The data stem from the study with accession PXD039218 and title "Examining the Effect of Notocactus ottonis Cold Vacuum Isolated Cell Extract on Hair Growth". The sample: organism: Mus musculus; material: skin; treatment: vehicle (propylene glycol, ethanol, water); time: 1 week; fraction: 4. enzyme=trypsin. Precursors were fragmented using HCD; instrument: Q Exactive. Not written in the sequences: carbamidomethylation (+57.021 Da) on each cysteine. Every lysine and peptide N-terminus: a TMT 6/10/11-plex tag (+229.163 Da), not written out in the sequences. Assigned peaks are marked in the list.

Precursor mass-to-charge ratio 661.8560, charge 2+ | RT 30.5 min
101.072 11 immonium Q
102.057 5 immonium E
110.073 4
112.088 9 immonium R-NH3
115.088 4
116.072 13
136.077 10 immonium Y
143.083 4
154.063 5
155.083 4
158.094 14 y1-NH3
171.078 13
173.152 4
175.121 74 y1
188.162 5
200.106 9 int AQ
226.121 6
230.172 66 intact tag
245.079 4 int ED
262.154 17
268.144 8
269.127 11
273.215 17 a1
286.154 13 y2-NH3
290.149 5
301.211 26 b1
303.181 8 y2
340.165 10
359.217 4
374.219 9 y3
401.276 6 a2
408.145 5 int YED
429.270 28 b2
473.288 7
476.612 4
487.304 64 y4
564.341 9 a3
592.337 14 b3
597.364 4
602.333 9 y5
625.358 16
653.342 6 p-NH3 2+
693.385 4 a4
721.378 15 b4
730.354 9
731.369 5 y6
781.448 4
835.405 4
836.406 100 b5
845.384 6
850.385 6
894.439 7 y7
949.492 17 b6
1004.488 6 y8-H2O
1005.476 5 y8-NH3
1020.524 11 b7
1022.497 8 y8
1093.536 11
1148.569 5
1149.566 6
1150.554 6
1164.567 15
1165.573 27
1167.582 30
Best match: AQYEDIAQR (99%)
Molecular formula: C54[13C]4H92N15[15N]O19 | Theoretical neutral mass: 1321.6829 Da | Explained intensity: 68% | Cleavages seen: 8 of 8 | Observed mass: 1321.697 Da | Order not fixed by the main ion series: none